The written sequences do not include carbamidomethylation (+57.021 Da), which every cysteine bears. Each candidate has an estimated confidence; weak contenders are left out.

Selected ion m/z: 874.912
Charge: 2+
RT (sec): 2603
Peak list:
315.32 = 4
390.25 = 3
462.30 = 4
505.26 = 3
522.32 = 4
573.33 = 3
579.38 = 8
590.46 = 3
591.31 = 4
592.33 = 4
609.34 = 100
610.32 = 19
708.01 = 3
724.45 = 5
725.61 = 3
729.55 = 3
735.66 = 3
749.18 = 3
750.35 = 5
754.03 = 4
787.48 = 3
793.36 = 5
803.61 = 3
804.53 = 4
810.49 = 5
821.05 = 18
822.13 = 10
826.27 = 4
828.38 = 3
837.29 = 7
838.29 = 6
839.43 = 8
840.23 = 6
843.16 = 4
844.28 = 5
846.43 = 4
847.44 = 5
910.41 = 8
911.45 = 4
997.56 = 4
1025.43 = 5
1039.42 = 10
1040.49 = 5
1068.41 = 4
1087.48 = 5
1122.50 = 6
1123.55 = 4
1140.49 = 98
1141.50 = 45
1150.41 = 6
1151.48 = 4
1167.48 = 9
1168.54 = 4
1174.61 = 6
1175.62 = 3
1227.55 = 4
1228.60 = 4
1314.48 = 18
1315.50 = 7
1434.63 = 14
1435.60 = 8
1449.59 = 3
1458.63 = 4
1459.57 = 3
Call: ASRPYSSYLDSPSYR
How sure: 99%
Chemical formula: C77H113N21O26
Calculated monoisotopic mass: 1747.8166 Da
Cleavages seen: 8 of 14
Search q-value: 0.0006
From protein: Mf5 protein (Mf, Q9VFC7)
Neutral mass: 1747.809 Da
Order not shown by the fragments: S2-R3, P4-Y5, S7-Y8, P12-R15
Peak assignments: 609.34 -> y5, 1140.49 -> b10, 1141.50 -> b10 13C, 610.32 -> y5 13C, 1434.63 -> y12, 1435.60 -> y12 13C, 839.43 -> y14++, 837.29 -> y7, 1174.61 -> y10, 1122.50 -> b10-H2O, 724.45 -> y6, 1025.43 -> b9, 1087.48 -> y9, 592.33 -> y5-NH3, 591.31 -> y5-H2O, 997.56 -> a9, 1227.55 -> b11, 522.32 -> y4, 315.32 -> b3, 1175.62 -> y10 13C, 725.61 -> y6 13C, 505.26 -> y4-NH3

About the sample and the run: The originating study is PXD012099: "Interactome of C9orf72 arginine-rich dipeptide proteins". The biological material was derived from Drosophila melanogaster. Enzymatic digestion was performed using trypsin. Tandem mass spectra were obtained on LTQ Orbitrap Velos by means of CID fragmentation. Fragment m/z values are accurate only to about 0.5.